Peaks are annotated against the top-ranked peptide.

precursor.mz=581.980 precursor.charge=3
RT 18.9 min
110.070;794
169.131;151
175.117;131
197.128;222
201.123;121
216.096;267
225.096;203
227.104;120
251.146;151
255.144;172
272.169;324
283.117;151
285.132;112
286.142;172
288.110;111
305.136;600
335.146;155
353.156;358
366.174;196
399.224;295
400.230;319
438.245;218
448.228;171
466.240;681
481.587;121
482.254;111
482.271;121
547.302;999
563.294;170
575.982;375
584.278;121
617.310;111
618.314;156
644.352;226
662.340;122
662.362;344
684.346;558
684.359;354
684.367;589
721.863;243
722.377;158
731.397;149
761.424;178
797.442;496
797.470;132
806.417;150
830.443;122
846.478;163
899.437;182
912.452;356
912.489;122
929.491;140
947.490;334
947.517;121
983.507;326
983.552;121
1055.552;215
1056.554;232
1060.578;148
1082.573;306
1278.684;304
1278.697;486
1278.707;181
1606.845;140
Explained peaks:
110.070,immonium H
175.117,y1
197.128,internal PV
216.096,internal SQ
225.096,b2
255.144,y2-NH3
272.169,y2
285.132,internal HF
286.142,internal VAD
335.146,b3-H2O
353.156,b3
366.174,internal DIH
399.224,y6^2
400.230,y3
438.245,a4
448.228,b4-H2O
466.240,b4
547.302,y4
563.294,b5
575.982,p-H2O^3
644.352,b6-H2O
662.362,b6
684.359,y5
761.424,b7
797.442,y6
912.452,y7
929.491,b9-H2O
947.490,b9
983.507,y8
1060.578,b10
1082.573,y9
1278.697,y11
1606.845,y14
Shortlist:
  HSQIPVVADIHFQPR	99%
Mods: none | Formula: C79H122N24O21 | Calculated monoisotopic mass: 1742.9216 Da | Share of listed intensity explained: 63% | Bond coverage: 14 of 14 | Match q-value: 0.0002

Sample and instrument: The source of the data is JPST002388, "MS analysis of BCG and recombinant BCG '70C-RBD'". Conditions of this sample: organism: Mycobacterium bovis BCG; medium: Sauton medium; extract: SDS-PAGE gel band, in-gel trypsin digest. Cleaved with trypsin. Data were collected on TripleTOF 5600.